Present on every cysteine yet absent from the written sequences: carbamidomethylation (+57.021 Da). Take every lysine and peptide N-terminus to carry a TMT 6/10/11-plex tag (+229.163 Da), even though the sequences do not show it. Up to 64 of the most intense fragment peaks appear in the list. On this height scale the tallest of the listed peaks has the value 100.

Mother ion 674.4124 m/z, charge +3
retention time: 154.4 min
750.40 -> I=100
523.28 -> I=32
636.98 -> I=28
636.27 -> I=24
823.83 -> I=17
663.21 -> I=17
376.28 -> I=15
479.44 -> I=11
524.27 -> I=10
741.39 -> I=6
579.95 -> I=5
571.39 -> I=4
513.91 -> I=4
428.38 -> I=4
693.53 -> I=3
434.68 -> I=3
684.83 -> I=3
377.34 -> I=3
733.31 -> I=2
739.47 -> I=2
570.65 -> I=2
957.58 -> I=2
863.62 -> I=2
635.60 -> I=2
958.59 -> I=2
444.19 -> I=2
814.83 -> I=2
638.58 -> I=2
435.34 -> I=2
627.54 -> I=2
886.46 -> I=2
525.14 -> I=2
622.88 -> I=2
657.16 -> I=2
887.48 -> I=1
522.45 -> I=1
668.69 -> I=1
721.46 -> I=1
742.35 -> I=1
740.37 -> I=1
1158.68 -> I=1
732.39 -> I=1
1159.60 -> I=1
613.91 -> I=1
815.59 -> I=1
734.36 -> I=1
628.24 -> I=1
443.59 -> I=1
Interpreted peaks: 376.28 [y1]; 523.28 [y2]; 750.40 [y4]; 863.62 [y5]; 428.38 [b2]; 739.47 [b5]; 957.58 [b7]; 479.44 [b7++]; 579.95 [b9++]; 693.53 [b11++]; 823.83 [b13++]; 513.91 [b8-H2O++]; 636.27 [y3 or b10++]; 377.34 [y1 isotope]; 524.27 [y2 isotope]; 740.37 [b5 isotope]
Sequence: VVPLTFASNINLFK (confidence 99%)
Modifications: only the fixed ones; Chemical formula: C91[13C]8H159N19[15N]2O23; Calculated mass: 2020.2127 Da; Precursor mass error: +1.3 ppm; Intensity explained: 70%; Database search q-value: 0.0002; From protein: Eukaryotic translation initiation factor 4G (PAPYR_1561, A0ABQ8URW8); Protein positions: 1098-1111

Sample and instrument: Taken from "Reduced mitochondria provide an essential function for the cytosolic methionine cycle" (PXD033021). The material is from Paratrimastix pyriformis. Experimental condition: material: cells; tmt channels: differential centrifugation subcellular fractions (LOPIT). Proteins were proteolysed with trypsin. The mass spectrometer used was Orbitrap Fusion, with CID as the fragmentation method. Fragment masses are of low resolution, good to about 0.5 m/z.